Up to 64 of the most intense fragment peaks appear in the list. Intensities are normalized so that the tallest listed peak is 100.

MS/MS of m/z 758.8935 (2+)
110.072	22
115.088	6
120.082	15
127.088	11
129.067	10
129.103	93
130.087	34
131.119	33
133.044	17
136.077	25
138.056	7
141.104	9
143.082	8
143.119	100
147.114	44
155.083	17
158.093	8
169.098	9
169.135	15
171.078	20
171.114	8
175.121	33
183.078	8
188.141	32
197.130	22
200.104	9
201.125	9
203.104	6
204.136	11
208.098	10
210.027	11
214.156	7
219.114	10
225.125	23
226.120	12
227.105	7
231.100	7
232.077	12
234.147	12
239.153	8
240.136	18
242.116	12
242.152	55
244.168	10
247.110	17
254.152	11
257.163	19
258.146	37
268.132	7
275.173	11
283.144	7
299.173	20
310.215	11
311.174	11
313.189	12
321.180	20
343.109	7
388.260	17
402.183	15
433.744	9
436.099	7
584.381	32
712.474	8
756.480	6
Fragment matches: 147.11 (y1), 275.17 (y2), 388.26 (y3), 584.38 (y5), 712.47 (y6), 242.15 (b2), 313.19 (b3), 129.10 (y1-H2O), 130.09 (y1-NH3), 257.16 (y2-H2O), 258.15 (y2-NH3), 225.13 (b2-NH3), 214.16 (a2), 310.22 (internal PVL), 133.04 (imm(C(cam)))
Rank 1: LQAC(cam)C(cam)D(cam)KPVLQK
Confidence: leaning
Precursor neutral mass: 1515.772 Da

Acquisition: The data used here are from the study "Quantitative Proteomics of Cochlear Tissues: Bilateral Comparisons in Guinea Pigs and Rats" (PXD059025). Species listed for the study: Rattus norvegicus and Cavia porcellus. Protease for the digest: trypsin. Peptides were fragmented with HCD and the spectra were recorded on Q Exactive.